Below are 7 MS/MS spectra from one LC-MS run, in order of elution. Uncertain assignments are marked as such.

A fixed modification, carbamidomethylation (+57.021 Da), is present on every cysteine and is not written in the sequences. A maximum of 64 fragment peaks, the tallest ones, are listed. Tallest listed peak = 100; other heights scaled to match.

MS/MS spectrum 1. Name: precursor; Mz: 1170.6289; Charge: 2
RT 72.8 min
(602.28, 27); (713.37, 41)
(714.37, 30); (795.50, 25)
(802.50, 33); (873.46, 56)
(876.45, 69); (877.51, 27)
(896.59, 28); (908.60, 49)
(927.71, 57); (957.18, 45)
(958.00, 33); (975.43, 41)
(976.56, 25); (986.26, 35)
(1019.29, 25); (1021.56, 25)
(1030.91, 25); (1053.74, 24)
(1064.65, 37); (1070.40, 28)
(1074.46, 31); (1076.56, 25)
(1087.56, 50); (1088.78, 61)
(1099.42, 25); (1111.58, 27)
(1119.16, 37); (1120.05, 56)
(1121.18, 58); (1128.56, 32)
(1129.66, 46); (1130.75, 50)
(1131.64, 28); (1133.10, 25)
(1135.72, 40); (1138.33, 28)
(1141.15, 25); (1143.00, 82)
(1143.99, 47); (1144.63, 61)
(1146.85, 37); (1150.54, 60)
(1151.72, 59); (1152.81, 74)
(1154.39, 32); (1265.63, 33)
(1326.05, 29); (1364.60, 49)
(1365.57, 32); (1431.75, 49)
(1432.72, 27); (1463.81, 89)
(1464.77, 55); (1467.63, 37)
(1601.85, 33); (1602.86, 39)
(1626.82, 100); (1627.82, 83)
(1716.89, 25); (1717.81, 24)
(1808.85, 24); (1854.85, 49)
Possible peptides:
- TLTAVHDGLLEDVVYPAEIVGK with an M+1 precursor, 50%
- TLTAVHDGILEDVVYPAEIVGK with an M+1 precursor, 50%
Precursor neutral mass: 2339.243 Da (M+1 peak)
Fragment assignments (best match):
(602.28, 27) ?; (713.37, 41) y7
(714.37, 30) ?; (795.50, 25) b8
(802.50, 33) ?; (873.46, 56) ?
(876.45, 69) y8; (877.51, 27) y8 isotope
(896.59, 28) ?; (908.60, 49) b9
(927.71, 57) y17(2+); (957.18, 45) ?
(958.00, 33) ?; (975.43, 41) y9
(976.56, 25) y9 isotope; (986.26, 35) ?
(1019.29, 25) b19(2+); (1021.56, 25) b10
(1030.91, 25) ?; (1053.74, 24) ?
(1064.65, 37) ?; (1070.40, 28) ?
(1074.46, 31) y10; (1076.56, 25) ?
(1087.56, 50) ?; (1088.78, 61) ?
(1099.42, 25) ?; (1111.58, 27) ?
(1119.16, 37) ?; (1120.05, 56) y21(2+)
(1121.18, 58) ?; (1128.56, 32) ?
(1129.66, 46) ?; (1130.75, 50) ?
(1131.64, 28) ?; (1133.10, 25) ?
(1135.72, 40) ?; (1138.33, 28) ?
(1141.15, 25) ?; (1143.00, 82) ?
(1143.99, 47) ?; (1144.63, 61) ?
(1146.85, 37) ?; (1150.54, 60) b11
(1151.72, 59) ?; (1152.81, 74) ?
(1154.39, 32) ?; (1265.63, 33) b12
(1326.05, 29) ?; (1364.60, 49) b13
(1365.57, 32) b13 isotope; (1431.75, 49) y13
(1432.72, 27) y13 isotope; (1463.81, 89) b14
(1464.77, 55) b14 isotope; (1467.63, 37) ?
(1601.85, 33) y15; (1602.86, 39) y15 isotope
(1626.82, 100) b15; (1627.82, 83) b15 isotope
(1716.89, 25) y16; (1717.81, 24) y16 isotope
(1808.85, 24) ?; (1854.85, 49) ?

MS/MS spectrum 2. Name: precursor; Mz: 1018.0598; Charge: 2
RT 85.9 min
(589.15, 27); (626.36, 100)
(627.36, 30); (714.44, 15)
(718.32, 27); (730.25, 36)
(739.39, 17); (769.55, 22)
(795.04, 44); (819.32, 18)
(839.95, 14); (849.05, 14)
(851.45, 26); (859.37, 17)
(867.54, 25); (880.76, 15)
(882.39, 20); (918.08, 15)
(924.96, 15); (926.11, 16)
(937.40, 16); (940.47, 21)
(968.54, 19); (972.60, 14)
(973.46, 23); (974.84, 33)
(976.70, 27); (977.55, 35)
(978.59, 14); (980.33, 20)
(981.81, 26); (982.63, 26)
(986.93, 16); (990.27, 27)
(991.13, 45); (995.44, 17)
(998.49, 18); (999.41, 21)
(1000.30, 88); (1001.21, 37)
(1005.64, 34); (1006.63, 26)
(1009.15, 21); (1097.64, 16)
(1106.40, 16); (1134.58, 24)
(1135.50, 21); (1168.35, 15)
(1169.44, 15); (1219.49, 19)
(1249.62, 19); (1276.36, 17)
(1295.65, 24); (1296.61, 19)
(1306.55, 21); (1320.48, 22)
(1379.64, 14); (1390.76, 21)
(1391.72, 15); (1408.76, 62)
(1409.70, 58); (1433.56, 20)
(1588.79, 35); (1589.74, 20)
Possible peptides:
- DGLAPASLDTILGALPPPTSK with an M+1 precursor, 40%
- another sequence or form, 60%
Precursor neutral mass: 2034.105 Da (M+1 peak)
Fragment assignments:
(589.15, 27) ?; (626.36, 100) y6
(627.36, 30) y6 isotope; (714.44, 15) ?
(718.32, 27) ?; (730.25, 36) ?
(739.39, 17) y7; (769.55, 22) ?
(795.04, 44) ?; (819.32, 18) ?
(839.95, 14) ?; (849.05, 14) ?
(851.45, 26) ?; (859.37, 17) ?
(867.54, 25) y9; (880.76, 15) ?
(882.39, 20) ?; (918.08, 15) ?
(924.96, 15) ?; (926.11, 16) ?
(937.40, 16) ?; (940.47, 21) ?
(968.54, 19) ?; (972.60, 14) ?
(973.46, 23) ?; (974.84, 33) ?
(976.70, 27) ?; (977.55, 35) ?
(978.59, 14) ?; (980.33, 20) ?
(981.81, 26) ?; (982.63, 26) ?
(986.93, 16) ?; (990.27, 27) ?
(991.13, 45) ?; (995.44, 17) ?
(998.49, 18) ?; (999.41, 21) ?
(1000.30, 88) ?; (1001.21, 37) ?
(1005.64, 34) ?; (1006.63, 26) ?
(1009.15, 21) ?; (1097.64, 16) ?
(1106.40, 16) ?; (1134.58, 24) ?
(1135.50, 21) ?; (1168.35, 15) ?
(1169.44, 15) ?; (1219.49, 19) ?
(1249.62, 19) ?; (1276.36, 17) ?
(1295.65, 24) b14; (1296.61, 19) b14 isotope
(1306.55, 21) ?; (1320.48, 22) ?
(1379.64, 14) ?; (1390.76, 21) b15-18
(1391.72, 15) b15-18 isotope; (1408.76, 62) b15
(1409.70, 58) b15 isotope; (1433.56, 20) ?
(1588.79, 35) ?; (1589.74, 20) ?

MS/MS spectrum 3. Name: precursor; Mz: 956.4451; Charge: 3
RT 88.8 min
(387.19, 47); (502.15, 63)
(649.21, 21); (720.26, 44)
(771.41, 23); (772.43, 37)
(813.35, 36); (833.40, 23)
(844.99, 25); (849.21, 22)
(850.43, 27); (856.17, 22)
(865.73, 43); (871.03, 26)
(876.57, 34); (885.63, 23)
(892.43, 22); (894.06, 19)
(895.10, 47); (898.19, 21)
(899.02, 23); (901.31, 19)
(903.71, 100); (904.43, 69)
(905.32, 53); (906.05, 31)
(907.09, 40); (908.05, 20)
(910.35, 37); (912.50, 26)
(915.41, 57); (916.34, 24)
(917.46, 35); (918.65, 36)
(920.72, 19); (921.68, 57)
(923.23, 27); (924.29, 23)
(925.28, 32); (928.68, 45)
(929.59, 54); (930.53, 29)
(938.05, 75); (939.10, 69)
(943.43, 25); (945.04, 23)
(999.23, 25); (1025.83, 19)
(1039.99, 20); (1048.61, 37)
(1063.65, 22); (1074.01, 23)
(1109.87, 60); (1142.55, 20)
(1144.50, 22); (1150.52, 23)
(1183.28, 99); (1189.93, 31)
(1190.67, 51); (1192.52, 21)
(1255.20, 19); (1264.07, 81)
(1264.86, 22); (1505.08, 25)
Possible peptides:
- GAIVFPSVYESSFQGFTEAEAFDPDR with an M+1 precursor, 90%
Modified residues: none
Explained intensity: 22%
Backbone bonds with an ion: 8 of 25
Precursor neutral mass: 2866.313 Da (M+1 peak)
Fragment assignments:
(387.19, 47) y3; (502.15, 63) y4
(649.21, 21) y5; (720.26, 44) y6
(771.41, 23) b8; (772.43, 37) ?
(813.35, 36) ?; (833.40, 23) ?
(844.99, 25) ?; (849.21, 22) y7
(850.43, 27) ?; (856.17, 22) ?
(865.73, 43) ?; (871.03, 26) ?
(876.57, 34) ?; (885.63, 23) ?
(892.43, 22) ?; (894.06, 19) ?
(895.10, 47) ?; (898.19, 21) ?
(899.02, 23) ?; (901.31, 19) ?
(903.71, 100) ?; (904.43, 69) ?
(905.32, 53) ?; (906.05, 31) ?
(907.09, 40) ?; (908.05, 20) ?
(910.35, 37) ?; (912.50, 26) ?
(915.41, 57) ?; (916.34, 24) ?
(917.46, 35) ?; (918.65, 36) ?
(920.72, 19) ?; (921.68, 57) ?
(923.23, 27) ?; (924.29, 23) ?
(925.28, 32) ?; (928.68, 45) ?
(929.59, 54) ?; (930.53, 29) ?
(938.05, 75) ?; (939.10, 69) ?
(943.43, 25) ?; (945.04, 23) ?
(999.23, 25) ?; (1025.83, 19) ?
(1039.99, 20) ?; (1048.61, 37) y18(2+)
(1063.65, 22) b10; (1074.01, 23) b20(2+)
(1109.87, 60) b21(2+); (1142.55, 20) ?
(1144.50, 22) ?; (1150.52, 23) y10 or b11
(1183.28, 99) b22(2+); (1189.93, 31) y21(2+)
(1190.67, 51) ?; (1192.52, 21) ?
(1255.20, 19) ?; (1264.07, 81) ?
(1264.86, 22) ?; (1505.08, 25) ?

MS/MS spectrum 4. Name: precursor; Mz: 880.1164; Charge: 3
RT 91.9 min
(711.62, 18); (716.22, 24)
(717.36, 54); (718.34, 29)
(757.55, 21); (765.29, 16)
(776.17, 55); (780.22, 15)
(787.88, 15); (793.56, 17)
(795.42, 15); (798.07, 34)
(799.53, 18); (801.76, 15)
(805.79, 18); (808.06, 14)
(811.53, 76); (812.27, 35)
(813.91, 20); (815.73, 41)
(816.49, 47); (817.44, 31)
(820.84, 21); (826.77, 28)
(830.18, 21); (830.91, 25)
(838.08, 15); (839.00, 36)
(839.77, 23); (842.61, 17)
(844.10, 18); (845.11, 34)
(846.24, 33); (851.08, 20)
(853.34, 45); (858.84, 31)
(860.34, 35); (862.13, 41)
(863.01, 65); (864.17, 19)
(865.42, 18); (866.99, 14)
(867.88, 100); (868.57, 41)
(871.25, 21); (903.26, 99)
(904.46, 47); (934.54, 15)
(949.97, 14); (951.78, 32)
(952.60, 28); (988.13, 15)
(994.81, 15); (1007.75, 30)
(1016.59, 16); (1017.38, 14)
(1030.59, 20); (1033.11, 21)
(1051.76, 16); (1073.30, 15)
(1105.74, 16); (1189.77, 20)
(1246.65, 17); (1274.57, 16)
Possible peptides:
- FIETAGDNEALLFEALSVNDEVLK with an M+1 precursor, 90%
Modified residues: none
Explained intensity: 34%
Backbone bonds with an ion: 9 of 23
Precursor neutral mass: 2637.327 Da (M+1 peak)
Fragment assignments:
(711.62, 18) b13(2+); (716.22, 24) ?
(717.36, 54) y6; (718.34, 29) y6 isotope
(757.55, 21) ?; (765.29, 16) ?
(776.17, 55) b14(2+); (780.22, 15) ?
(787.88, 15) ?; (793.56, 17) ?
(795.42, 15) y14(2+); (798.07, 34) ?
(799.53, 18) ?; (801.76, 15) ?
(805.79, 18) ?; (808.06, 14) ?
(811.53, 76) b15(2+); (812.27, 35) ?
(813.91, 20) ?; (815.73, 41) ?
(816.49, 47) y7; (817.44, 31) y7 isotope
(820.84, 21) ?; (826.77, 28) ?
(830.18, 21) ?; (830.91, 25) y15(2+)
(838.08, 15) ?; (839.00, 36) ?
(839.77, 23) ?; (842.61, 17) ?
(844.10, 18) ?; (845.11, 34) ?
(846.24, 33) ?; (851.08, 20) ?
(853.34, 45) ?; (858.84, 31) ?
(860.34, 35) ?; (862.13, 41) ?
(863.01, 65) ?; (864.17, 19) ?
(865.42, 18) ?; (866.99, 14) ?
(867.88, 100) b16(2+); (868.57, 41) ?
(871.25, 21) ?; (903.26, 99) y8
(904.46, 47) y8 isotope; (934.54, 15) ?
(949.97, 14) ?; (951.78, 32) ?
(952.60, 28) ?; (988.13, 15) ?
(994.81, 15) ?; (1007.75, 30) ?
(1016.59, 16) y9; (1017.38, 14) ?
(1030.59, 20) ?; (1033.11, 21) ?
(1051.76, 16) ?; (1073.30, 15) ?
(1105.74, 16) ?; (1189.77, 20) ?
(1246.65, 17) ?; (1274.57, 16) b12

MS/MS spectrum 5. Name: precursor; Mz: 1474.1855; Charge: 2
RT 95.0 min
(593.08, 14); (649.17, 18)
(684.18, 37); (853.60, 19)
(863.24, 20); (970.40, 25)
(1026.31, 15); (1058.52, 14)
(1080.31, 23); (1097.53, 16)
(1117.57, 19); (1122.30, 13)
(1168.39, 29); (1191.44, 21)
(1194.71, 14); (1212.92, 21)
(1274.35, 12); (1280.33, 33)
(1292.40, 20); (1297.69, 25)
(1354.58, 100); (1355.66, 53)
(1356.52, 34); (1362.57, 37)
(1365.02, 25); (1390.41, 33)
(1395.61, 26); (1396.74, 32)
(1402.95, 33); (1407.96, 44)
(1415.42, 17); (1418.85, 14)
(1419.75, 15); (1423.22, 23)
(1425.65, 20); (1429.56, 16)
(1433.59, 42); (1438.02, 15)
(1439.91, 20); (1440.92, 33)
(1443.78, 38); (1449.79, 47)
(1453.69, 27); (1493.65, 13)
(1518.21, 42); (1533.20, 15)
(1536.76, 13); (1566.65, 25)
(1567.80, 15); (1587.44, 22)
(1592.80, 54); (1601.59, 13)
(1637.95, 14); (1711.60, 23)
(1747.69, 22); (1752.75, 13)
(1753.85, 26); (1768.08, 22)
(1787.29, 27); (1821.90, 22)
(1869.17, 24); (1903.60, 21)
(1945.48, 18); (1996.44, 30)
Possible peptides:
- ALYDETGITDDDALVGEAADNLQAYFR with an M+1 precursor, 90%
Modified residues: none
Explained intensity: 31%
Backbone bonds with an ion: 11 of 26
Precursor neutral mass: 2946.356 Da (M+1 peak)
Fragment assignments:
(593.08, 14) ?; (649.17, 18) ?
(684.18, 37) y5; (853.60, 19) ?
(863.24, 20) b8; (970.40, 25) ?
(1026.31, 15) y8; (1058.52, 14) ?
(1080.31, 23) ?; (1097.53, 16) y9
(1117.57, 19) ?; (1122.30, 13) ?
(1168.39, 29) y10; (1191.44, 21) ?
(1194.71, 14) b11; (1212.92, 21) ?
(1274.35, 12) ?; (1280.33, 33) ?
(1292.40, 20) ?; (1297.69, 25) y11
(1354.58, 100) y12; (1355.66, 53) y12 isotope
(1356.52, 34) ?; (1362.57, 37) b13-18
(1365.02, 25) ?; (1390.41, 33) ?
(1395.61, 26) ?; (1396.74, 32) ?
(1402.95, 33) ?; (1407.96, 44) ?
(1415.42, 17) ?; (1418.85, 14) ?
(1419.75, 15) ?; (1423.22, 23) ?
(1425.65, 20) ?; (1429.56, 16) ?
(1433.59, 42) ?; (1438.02, 15) ?
(1439.91, 20) ?; (1440.92, 33) ?
(1443.78, 38) ?; (1449.79, 47) ?
(1453.69, 27) y13; (1493.65, 13) b14
(1518.21, 42) ?; (1533.20, 15) ?
(1536.76, 13) ?; (1566.65, 25) y14
(1567.80, 15) y14 isotope; (1587.44, 22) ?
(1592.80, 54) b15; (1601.59, 13) ?
(1637.95, 14) y15; (1711.60, 23) ?
(1747.69, 22) ?; (1752.75, 13) y16
(1753.85, 26) ?; (1768.08, 22) ?
(1787.29, 27) ?; (1821.90, 22) ?
(1869.17, 24) ?; (1903.60, 21) ?
(1945.48, 18) ?; (1996.44, 30) ?

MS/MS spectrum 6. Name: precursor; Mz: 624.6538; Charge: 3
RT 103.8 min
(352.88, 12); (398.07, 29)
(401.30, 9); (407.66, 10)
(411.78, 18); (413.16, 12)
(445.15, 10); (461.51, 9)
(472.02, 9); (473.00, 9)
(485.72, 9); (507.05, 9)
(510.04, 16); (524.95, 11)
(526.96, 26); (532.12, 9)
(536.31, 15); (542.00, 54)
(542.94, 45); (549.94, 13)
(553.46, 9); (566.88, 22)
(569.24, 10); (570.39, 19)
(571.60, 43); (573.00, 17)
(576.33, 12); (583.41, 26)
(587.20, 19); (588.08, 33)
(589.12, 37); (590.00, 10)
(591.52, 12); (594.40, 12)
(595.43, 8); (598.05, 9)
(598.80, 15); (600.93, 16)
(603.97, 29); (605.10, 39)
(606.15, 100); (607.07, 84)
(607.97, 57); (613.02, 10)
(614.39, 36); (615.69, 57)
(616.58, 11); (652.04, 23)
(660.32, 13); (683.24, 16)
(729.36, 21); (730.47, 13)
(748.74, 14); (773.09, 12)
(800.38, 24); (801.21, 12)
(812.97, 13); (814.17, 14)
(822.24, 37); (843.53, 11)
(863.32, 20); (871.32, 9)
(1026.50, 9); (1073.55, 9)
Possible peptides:
- DLLDILMDAAADPAAEVK with an M+1 precursor, 90%
Modified residues: none
Explained intensity: 18%
Backbone bonds with an ion: 7 of 17
Precursor neutral mass: 1870.940 Da (M+1 peak)
Fragment assignments:
(352.88, 12) ?; (398.07, 29) ?
(401.30, 9) ?; (407.66, 10) ?
(411.78, 18) ?; (413.16, 12) ?
(445.15, 10) ?; (461.51, 9) ?
(472.02, 9) y10(2+); (473.00, 9) ?
(485.72, 9) ?; (507.05, 9) ?
(510.04, 16) ?; (524.95, 11) ?
(526.96, 26) ?; (532.12, 9) ?
(536.31, 15) b10(2+); (542.00, 54) ?
(542.94, 45) ?; (549.94, 13) ?
(553.46, 9) ?; (566.88, 22) ?
(569.24, 10) ?; (570.39, 19) b5
(571.60, 43) b11(2+); (573.00, 17) ?
(576.33, 12) ?; (583.41, 26) ?
(587.20, 19) ?; (588.08, 33) ?
(589.12, 37) ?; (590.00, 10) ?
(591.52, 12) ?; (594.40, 12) ?
(595.43, 8) ?; (598.05, 9) ?
(598.80, 15) ?; (600.93, 16) ?
(603.97, 29) ?; (605.10, 39) ?
(606.15, 100) ?; (607.07, 84) ?
(607.97, 57) ?; (613.02, 10) ?
(614.39, 36) y6; (615.69, 57) ?
(616.58, 11) ?; (652.04, 23) ?
(660.32, 13) ?; (683.24, 16) ?
(729.36, 21) y7; (730.47, 13) y7 isotope
(748.74, 14) ?; (773.09, 12) ?
(800.38, 24) y8; (801.21, 12) y8 isotope
(812.97, 13) ?; (814.17, 14) ?
(822.24, 37) y16(2+); (843.53, 11) ?
(863.32, 20) ?; (871.32, 9) y9
(1026.50, 9) ?; (1073.55, 9) ?

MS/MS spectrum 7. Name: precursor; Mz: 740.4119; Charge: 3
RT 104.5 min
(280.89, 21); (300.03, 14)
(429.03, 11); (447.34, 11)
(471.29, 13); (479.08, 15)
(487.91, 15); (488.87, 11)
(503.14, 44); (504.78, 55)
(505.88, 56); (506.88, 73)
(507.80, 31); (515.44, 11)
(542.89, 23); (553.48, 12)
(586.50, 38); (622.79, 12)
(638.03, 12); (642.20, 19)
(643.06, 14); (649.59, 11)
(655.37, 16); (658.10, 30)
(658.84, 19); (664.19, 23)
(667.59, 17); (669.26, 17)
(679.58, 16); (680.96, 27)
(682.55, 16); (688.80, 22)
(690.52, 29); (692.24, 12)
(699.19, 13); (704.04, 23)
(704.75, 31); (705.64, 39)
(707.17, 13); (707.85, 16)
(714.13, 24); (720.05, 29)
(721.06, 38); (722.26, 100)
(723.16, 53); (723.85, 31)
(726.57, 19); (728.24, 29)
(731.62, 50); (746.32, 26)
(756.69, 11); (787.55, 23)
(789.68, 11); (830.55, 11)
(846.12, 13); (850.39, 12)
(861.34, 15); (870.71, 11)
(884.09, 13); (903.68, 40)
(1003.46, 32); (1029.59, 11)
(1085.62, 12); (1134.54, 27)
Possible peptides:
- DALLDLGYSVSPTVLDLLVSK with an M+1 precursor, 75%
- another sequence or form, 25%
Precursor neutral mass: 2218.214 Da (M+1 peak)
Fragment assignments:
(280.89, 21) ?; (300.03, 14) b3
(429.03, 11) ?; (447.34, 11) ?
(471.29, 13) ?; (479.08, 15) ?
(487.91, 15) ?; (488.87, 11) ?
(503.14, 44) ?; (504.78, 55) ?
(505.88, 56) ?; (506.88, 73) ?
(507.80, 31) ?; (515.44, 11) b10-18(2+)
(542.89, 23) y10(2+); (553.48, 12) ?
(586.50, 38) y11(2+); (622.79, 12) ?
(638.03, 12) ?; (642.20, 19) ?
(643.06, 14) ?; (649.59, 11) ?
(655.37, 16) ?; (658.10, 30) ?
(658.84, 19) ?; (664.19, 23) ?
(667.59, 17) ?; (669.26, 17) ?
(679.58, 16) y13(2+); (680.96, 27) ?
(682.55, 16) ?; (688.80, 22) ?
(690.52, 29) ?; (692.24, 12) ?
(699.19, 13) ?; (704.04, 23) ?
(704.75, 31) ?; (705.64, 39) ?
(707.17, 13) ?; (707.85, 16) ?
(714.13, 24) ?; (720.05, 29) ?
(721.06, 38) ?; (722.26, 100) ?
(723.16, 53) ?; (723.85, 31) ?
(726.57, 19) ?; (728.24, 29) ?
(731.62, 50) ?; (746.32, 26) ?
(756.69, 11) ?; (787.55, 23) y7
(789.68, 11) y15(2+); (830.55, 11) b16(2+)
(846.12, 13) y16(2+); (850.39, 12) ?
(861.34, 15) b8; (870.71, 11) ?
(884.09, 13) ?; (903.68, 40) y17(2+)
(1003.46, 32) ?; (1029.59, 11) ?
(1085.62, 12) ?; (1134.54, 27) b11

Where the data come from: The proteins had been digested by trypsin. Method used for fragmentation: CID. Fragment masses are of low resolution, good to about 0.5 m/z.